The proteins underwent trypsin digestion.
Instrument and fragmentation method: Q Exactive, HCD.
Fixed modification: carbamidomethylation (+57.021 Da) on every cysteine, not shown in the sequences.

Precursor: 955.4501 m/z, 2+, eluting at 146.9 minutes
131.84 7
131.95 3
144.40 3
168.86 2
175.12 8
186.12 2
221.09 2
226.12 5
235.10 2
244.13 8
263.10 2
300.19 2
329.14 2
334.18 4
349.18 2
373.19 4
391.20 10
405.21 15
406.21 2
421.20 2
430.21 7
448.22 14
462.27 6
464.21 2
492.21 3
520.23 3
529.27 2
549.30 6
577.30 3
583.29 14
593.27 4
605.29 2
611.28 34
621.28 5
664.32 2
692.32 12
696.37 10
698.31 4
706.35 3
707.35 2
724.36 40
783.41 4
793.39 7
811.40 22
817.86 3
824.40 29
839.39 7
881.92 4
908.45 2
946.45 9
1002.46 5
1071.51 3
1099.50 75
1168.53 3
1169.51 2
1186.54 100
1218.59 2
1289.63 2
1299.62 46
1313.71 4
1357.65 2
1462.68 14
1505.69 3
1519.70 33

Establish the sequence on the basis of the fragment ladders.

At charge 2+, a precursor m/z of 955.4501 gives a neutral mass of 1908.886 Da.

y series, C-terminal end first, starting from the mass of water plus a proton (19.018):
y ion 405.21: +386.19 = a gap that this step does not resolve
y ion 520.23: +115.02 = D
y ion 621.28: +101.05 = T
y ion 692.32: +71.04 = A
y ion 839.39: +147.07 = F
y ion 1002.46: +163.07 = Y
y ion 1099.50: +97.04 = P
y ion 1186.54: +87.04 = S
y ion 1299.62: +113.08 = L/I
y ion 1462.68: +163.06 = Y
y ion 1519.70: +57.02 = G
From the last y ion up to MH+: 390.19 = a gap that this step does not resolve

Start at 1.007 (a proton) and follow the b series from the N-terminus:
b2 263.10: +262.09 = a mass that would fit D + F, or M + M
b3 391.20: +128.10 = K
b4 448.22: +57.02 = G
b5 611.28: +163.06 = Y
b6 724.36: +113.08 = L/I
b7 811.40: +87.04 = S
b8 908.45: +97.05 = P
b9 1071.51: +163.06 = Y
b10 1218.59: +147.08 = F
b ion 1505.69: +287.10 = a gap that this step does not resolve
Delta (MH+ - H2O - last b): 386.19 = a gap that this step does not resolve

Combined: [262.09 Da]KGYLSPYFATD[386.19 Da]. These steps give only the mass of each gap. Mass does not tell L from I, so L stands for either.

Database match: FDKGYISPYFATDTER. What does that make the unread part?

FD accounts for the 262.09 gap (calc. 262.095).
TER accounts for the 386.19 gap (calc. 386.191).
The whole peptide comes to 1908.889 Da, against 1908.886 measured.

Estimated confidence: 99%
Assignments:
ion	m/z
y10	1186.54
y9	1099.50
y11	1299.62
b6	724.36
b5	611.28
y13	1519.70
y14 2+	824.40
b7	811.40
y3	405.21
b4	448.22
a5	583.29
y12	1462.68
y6	692.32
a6	696.37
b3	391.20
parent-H2O 2+	946.45
int DK	244.13
y7	839.39
b7-H2O	793.39
b4-H2O	430.21
int KGYI	462.27
y5	621.28
y8	1002.46
b3-H2O	373.19
int GYI	334.18
b5-H2O	593.27
y15 2+	881.92
y4	520.23
b6-H2O	706.35
b13	1505.69
b9	1071.51
y10-H2O	1168.53
int KGY	349.18
b8	908.45
b2	263.10
y10-NH3	1169.51
b10	1218.59
int DKGY	464.21
b6-NH3	707.35